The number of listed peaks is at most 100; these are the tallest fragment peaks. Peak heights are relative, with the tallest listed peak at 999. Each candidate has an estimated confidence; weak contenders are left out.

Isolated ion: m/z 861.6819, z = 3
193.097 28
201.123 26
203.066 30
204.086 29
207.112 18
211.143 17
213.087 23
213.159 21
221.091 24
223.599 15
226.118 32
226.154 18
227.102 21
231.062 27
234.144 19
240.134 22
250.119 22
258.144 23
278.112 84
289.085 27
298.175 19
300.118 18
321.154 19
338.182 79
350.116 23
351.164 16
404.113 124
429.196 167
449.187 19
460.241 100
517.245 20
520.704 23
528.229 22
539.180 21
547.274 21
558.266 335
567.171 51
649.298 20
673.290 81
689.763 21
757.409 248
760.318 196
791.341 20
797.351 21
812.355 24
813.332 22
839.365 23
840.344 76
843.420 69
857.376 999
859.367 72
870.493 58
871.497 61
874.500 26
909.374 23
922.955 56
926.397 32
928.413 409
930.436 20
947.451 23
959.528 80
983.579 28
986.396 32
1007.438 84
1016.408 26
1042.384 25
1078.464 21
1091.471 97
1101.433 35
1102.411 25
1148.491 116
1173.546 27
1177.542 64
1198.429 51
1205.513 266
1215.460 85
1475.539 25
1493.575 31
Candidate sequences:
#1 (+42.01)-MDDYKYQDNYGGYAPSDGYYR - 99%
Modifications: acetylation on the N-terminus
Molecular formula: C115H151N27O40S
Calculated monoisotopic mass: 2582.0332 Da
Precursor error: -3.6 ppm
Explained intensity: 67%
Backbone bonds with an ion: 15 of 20
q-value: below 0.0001
Precursor neutral mass: 2582.024 Da
Residues whose order the peaks leave open: M1-D2, K5-Q7, G18-Y19, Y20-R21
Ion assignments: 193.10 int. YG-CO, 203.07 int. SD, 221.09 int. YG, 231.06 int. DD, 250.12 int. NY-CO, 278.11 int. NY, 289.09 b2, 300.12 int. PSD, 321.15 y2-NH3, 338.18 y2, 404.11 b3, 429.20 y7²⁺, 539.18 a4, 558.27 y4, 567.17 b4, 673.29 y5, 689.76 b10²⁺, 760.32 y6, 839.37 y7-H2O, 840.34 y7-NH3, 857.38 y7, 928.41 y8, 986.40 b7, 1091.47 y9, 1101.43 b8, 1148.49 y10, 1198.43 b9-NH3, 1205.51 y11, 1215.46 b9, 1475.54 b12-NH3

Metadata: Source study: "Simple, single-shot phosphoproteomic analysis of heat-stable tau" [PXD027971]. Organisms in this study: Macaca mulatta and Rattus norvegicus. Experimental condition: material: dorsolateral prefrontal cortex; time: 25.3 years of age; age group: aged; extract: heat-stable fraction, total lysate (unenriched). Enzymatic digestion was performed using trypsin. Instrument = Q Exactive.